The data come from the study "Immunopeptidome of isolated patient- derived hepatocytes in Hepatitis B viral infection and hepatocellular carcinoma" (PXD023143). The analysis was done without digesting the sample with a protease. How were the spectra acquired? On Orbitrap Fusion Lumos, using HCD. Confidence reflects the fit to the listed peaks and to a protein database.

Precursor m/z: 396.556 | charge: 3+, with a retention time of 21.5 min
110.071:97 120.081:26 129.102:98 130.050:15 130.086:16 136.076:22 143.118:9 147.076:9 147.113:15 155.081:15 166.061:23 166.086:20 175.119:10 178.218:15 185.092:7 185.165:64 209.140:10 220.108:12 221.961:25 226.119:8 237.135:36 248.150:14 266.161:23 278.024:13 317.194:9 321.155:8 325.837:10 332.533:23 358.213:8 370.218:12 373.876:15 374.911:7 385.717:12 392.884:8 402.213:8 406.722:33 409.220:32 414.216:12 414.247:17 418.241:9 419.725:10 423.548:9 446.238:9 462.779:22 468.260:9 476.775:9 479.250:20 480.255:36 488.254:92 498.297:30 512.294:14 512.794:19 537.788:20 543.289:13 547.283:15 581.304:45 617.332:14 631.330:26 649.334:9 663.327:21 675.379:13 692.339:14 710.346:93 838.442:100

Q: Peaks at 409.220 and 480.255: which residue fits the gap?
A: The match is alanine (A): gap 71.035, residue mass 71.037.

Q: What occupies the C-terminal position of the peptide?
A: Tyrosine, written Y.

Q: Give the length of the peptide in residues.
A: Peptide length = 10 residues.

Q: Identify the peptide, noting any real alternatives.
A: LVHKETAARY
Est. probability: 0.99

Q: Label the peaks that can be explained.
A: immonium H 110.071, immonium Y 136.076, a2 185.165, int(VH-CO) 209.140, int(VH) 237.135, int(HK) 266.161, y2-NH3 321.155, y8+++ 325.837, y3 409.220, y7++ 419.725, y8-H2O++ 479.250, y4 480.255, y8++ 488.254, y9++ 537.788, y5 581.304, y6-H2O 692.339, y6 710.346, y7 838.442